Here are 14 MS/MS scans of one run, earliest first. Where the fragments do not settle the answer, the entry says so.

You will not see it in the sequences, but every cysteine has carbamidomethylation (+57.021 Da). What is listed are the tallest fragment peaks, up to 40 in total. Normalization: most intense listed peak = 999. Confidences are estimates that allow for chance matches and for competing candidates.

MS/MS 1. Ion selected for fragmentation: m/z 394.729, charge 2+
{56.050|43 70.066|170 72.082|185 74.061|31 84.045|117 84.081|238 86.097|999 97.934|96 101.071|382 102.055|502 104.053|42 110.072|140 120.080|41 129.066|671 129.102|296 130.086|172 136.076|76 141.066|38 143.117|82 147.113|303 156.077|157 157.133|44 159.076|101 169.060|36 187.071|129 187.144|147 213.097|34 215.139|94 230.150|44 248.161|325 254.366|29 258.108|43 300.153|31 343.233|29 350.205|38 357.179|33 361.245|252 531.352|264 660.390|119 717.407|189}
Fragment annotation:
74.061 immonium T
84.045 immonium E-H2O
84.081 immonium K-NH3
86.097 immonium L/I
101.071 a2
102.055 immonium E
129.066 b2
129.102 y1-H2O
130.086 y1-NH3
147.113 y1
159.076 int. GE-CO
169.060 int. GE-H2O
187.071 int. GE
187.144 int. LT-CO
215.139 int. LT
230.150 y2-H2O
248.161 y2
258.108 b3
300.153 int. EGI
343.233 y3-H2O
350.205 y7-H2O 2+
357.179 int. GEGI
361.245 y3
531.352 y5
660.390 y6
717.407 y7
Possible identities:
- AGEGILTK: fairly confident, 90%
Monoisotopic mass: 787.4440 Da | Backbone bonds with an ion: 6 of 7 | Source protein: Calponin-homology (CH) domain-containing protein (NEMVEDRAFT_v1g88915, A7RPB8) | Position in protein: 161-168

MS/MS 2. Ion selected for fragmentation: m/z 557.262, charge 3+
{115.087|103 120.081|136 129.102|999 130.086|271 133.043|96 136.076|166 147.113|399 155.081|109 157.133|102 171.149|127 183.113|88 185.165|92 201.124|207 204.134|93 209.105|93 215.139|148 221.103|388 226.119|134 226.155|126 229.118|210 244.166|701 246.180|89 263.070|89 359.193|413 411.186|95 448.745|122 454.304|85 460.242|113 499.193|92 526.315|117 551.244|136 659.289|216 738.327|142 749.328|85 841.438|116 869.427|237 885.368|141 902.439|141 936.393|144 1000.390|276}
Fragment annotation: no assignments
Possible identities: none found

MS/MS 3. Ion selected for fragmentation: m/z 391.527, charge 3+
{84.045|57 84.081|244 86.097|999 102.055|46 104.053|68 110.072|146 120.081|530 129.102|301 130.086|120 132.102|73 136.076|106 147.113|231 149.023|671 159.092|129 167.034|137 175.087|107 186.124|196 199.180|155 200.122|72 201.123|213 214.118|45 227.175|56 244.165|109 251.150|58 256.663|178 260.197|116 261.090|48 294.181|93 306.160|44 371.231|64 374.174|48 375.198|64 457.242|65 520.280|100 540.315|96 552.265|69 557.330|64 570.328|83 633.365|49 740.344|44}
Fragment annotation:
84.081 immonium K-NH3
110.072 immonium H
120.081 immonium F
129.102 y1-H2O
130.086 y1-NH3
147.113 y1
159.092 immonium W
306.160 a2
740.344 y6
Possible identities:
- FWVFGHDHK: tentative, 45%
- SYGFDNVELK picked at isotope +1: doubtful, 15%
- something else: tentative, 40%

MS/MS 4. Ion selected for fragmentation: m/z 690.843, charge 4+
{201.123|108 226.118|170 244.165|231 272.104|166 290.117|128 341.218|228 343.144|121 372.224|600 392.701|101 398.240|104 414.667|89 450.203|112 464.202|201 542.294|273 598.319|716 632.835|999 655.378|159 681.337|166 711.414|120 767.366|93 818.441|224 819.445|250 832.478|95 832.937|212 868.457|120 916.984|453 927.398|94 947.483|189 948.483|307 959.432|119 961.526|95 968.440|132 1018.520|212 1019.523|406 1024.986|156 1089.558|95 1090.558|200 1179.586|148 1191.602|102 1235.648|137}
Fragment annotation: no assignments
Possible identities: unidentified

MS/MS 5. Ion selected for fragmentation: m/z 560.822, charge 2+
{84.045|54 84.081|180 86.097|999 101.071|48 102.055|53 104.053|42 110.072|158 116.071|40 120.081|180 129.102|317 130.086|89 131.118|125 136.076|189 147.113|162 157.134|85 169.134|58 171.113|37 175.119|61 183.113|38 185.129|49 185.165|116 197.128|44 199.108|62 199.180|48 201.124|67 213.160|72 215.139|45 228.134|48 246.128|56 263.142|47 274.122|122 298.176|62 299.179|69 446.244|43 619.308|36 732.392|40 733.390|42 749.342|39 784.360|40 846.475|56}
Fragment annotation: no assignments
Possible identities: not identified

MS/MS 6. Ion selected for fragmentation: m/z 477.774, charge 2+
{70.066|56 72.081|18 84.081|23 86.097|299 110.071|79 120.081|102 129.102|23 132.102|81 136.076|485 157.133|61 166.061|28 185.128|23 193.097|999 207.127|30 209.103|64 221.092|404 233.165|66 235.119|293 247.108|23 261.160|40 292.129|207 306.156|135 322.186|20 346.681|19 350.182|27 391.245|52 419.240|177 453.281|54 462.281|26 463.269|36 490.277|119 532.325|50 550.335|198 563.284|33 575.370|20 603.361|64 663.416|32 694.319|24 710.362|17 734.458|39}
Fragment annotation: no assignments
Possible identities: no confident match

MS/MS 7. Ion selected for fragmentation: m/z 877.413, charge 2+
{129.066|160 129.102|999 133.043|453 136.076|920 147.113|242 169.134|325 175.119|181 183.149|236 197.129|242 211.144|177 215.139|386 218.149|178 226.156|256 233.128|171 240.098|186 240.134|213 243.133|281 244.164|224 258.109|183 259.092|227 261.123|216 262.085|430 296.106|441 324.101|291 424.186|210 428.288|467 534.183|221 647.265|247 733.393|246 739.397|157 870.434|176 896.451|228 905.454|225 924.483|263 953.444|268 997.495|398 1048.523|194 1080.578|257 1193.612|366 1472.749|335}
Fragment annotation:
129.102 y1-H2O
136.076 immonium Y
147.113 y1
215.139 a2
218.149 y2
243.133 b2
428.288 y4
924.483 y8
Possible identities:
- ELASGDEQYDFAPLAK: leaning, 70%
- something else: doubtful, 30%

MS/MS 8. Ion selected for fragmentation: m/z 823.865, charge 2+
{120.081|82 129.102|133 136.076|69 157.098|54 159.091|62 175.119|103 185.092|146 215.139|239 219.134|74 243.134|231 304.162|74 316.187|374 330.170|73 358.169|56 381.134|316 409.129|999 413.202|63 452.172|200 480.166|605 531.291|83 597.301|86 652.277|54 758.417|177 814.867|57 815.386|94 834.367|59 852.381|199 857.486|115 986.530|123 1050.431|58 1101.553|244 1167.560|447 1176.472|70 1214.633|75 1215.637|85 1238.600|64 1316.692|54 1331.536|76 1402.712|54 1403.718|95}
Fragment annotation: no assignments
Possible identities: none found

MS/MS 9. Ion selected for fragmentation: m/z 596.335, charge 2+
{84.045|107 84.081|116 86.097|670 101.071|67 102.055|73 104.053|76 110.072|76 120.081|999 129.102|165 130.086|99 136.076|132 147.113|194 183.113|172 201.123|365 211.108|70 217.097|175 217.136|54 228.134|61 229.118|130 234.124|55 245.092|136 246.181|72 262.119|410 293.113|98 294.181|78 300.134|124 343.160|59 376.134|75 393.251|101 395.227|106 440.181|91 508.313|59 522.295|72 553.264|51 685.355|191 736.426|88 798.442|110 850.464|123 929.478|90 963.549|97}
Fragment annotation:
84.045 immonium E-H2O
84.081 immonium K-NH3
86.097 immonium L/I
102.055 a1
120.081 immonium F
129.102 y1-H2O
130.086 y1-NH3
147.113 y1
201.123 a2
211.108 b2-H2O
228.134 int. LN
229.118 b2
294.181 y2
343.160 int. LND
395.227 y3
508.313 y4
553.264 b5-H2O
736.426 y6
850.464 y7
963.549 y8
Possible identities:
- EVLNDLLTFK: confident, 99%
Monoisotopic mass: 1190.6547 Da | Backbone bonds with an ion: 7 of 9 | Source protein: LsmAD domain-containing protein (NEMVEDRAFT_v1g243962, A7SAG3) | Position in protein: 452-461

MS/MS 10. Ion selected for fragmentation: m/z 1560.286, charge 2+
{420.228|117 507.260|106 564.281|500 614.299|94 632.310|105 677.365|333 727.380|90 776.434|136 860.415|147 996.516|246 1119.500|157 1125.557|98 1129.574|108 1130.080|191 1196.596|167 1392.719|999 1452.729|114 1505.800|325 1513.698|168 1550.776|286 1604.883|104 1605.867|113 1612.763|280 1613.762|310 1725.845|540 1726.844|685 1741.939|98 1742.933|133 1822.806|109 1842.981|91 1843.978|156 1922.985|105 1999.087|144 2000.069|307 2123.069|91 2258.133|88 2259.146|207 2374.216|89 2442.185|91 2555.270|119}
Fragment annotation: no assignments
Possible identities: unidentified

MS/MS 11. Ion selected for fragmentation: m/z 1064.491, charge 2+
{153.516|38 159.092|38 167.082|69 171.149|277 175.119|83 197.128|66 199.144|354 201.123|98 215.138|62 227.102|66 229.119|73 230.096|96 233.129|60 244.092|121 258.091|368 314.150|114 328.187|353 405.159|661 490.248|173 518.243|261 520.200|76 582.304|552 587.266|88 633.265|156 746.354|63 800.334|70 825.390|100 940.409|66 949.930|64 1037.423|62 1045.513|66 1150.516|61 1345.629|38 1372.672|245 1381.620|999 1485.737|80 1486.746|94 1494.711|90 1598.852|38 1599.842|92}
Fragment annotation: no assignments
Possible identities: unknown

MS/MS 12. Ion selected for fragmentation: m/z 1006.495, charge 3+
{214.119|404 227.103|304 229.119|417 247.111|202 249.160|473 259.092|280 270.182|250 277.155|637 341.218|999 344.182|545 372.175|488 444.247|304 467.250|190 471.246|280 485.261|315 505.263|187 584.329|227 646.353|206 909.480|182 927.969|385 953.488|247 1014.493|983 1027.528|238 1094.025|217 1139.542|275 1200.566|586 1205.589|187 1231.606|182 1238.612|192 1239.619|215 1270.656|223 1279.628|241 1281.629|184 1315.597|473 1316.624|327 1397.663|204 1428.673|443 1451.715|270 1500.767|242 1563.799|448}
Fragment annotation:
249.160 a2
277.155 b2
505.263 b4
927.969 y15 2+
1027.528 y8
1200.566 y20 2+
1500.767 y12
Possible identities:
- YLVELDVTDDPAWTCLVNQHTWLTK: fairly confident, 90%
Monoisotopic mass: 3016.4641 Da | Backbone bonds with an ion: 6 of 24 | Source protein: Exocyst complex component 2 (NEMVEDRAFT_v1g247537, A7SUT6) | Position in protein: 222-246

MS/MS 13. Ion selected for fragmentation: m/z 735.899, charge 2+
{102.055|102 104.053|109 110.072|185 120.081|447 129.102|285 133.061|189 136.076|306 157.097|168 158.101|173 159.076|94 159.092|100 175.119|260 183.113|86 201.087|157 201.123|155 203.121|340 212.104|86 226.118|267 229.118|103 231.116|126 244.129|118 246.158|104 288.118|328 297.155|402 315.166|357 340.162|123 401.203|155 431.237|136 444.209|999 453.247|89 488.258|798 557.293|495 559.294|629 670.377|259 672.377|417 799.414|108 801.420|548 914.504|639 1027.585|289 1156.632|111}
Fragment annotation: no assignments
Possible identities: not identified

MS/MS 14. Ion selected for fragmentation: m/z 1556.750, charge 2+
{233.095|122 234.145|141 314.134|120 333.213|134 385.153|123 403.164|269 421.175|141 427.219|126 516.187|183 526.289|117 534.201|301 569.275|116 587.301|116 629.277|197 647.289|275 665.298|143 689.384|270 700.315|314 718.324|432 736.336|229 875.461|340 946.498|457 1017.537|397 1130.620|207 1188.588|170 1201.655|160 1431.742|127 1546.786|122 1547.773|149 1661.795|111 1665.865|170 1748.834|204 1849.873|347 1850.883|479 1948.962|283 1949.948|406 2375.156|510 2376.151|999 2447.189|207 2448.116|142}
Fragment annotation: no assignments
Possible identities: no peptide assigned

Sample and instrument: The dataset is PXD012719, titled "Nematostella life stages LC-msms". Species of origin: Nematostella vectensis. The peptides result from digestion with trypsin. The measurements used Q Exactive as the mass spectrometer and HCD for fragmentation.